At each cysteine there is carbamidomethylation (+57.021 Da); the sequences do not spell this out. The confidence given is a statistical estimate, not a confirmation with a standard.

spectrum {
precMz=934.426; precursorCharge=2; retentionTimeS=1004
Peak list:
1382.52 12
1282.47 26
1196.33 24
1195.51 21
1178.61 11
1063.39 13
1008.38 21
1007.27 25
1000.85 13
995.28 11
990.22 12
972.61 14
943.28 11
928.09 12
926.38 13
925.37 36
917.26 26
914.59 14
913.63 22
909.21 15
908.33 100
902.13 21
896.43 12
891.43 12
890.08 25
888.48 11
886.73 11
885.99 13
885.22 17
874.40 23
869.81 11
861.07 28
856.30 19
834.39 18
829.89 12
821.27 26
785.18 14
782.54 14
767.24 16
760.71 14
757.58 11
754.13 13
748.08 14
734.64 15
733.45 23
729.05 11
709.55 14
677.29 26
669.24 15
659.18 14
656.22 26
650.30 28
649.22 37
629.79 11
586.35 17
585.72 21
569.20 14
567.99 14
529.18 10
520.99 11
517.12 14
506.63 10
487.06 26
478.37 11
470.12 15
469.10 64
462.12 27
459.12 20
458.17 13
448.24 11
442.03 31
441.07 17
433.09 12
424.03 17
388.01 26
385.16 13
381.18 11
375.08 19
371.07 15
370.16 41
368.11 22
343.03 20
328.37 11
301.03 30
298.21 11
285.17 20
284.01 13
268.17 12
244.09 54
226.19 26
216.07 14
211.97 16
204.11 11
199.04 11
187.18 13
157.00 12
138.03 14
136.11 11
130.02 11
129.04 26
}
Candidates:
  NEGSVVSGMVSGSTNSGGNK [99%]
Mods: none
Explained intensity: 37%
Bond coverage: 12 of 19
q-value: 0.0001
Species: Drosophila melanogaster
Order not shown by the fragments: N1-E2, G8-M9, G12-S13, T14-N15, G17-K20
Fragment ions:
ion	m/z
y1-H2O	129.04
a2	216.07
b2	244.09
b3-NH3	284.01
b3	301.03
b4-H2O	370.16
y4	375.08
b4	388.01
a5	459.12
y5	462.12
b5-H2O	469.10
b5	487.06
b6-NH3	569.20
b7-NH3	656.22
y7-H2O	659.18
y7	677.29
y9	821.27
y10	908.33
y10 iso1	909.21
precursor-H2O^2	925.37
b10-NH3	943.28
y11	1007.27
y13	1195.51
y14	1282.47

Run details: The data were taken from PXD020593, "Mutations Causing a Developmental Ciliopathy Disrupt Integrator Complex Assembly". The study covers Drosophila melanogaster and Homo sapiens. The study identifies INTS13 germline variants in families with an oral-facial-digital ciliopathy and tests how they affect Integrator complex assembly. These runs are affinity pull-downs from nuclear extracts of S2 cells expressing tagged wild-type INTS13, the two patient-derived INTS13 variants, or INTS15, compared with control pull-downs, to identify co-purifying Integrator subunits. Recorded for this sample: strain: S2. For digestion, trypsin was used. Measured on Orbitrap Fusion. Fragment tolerance: 0.5 m/z.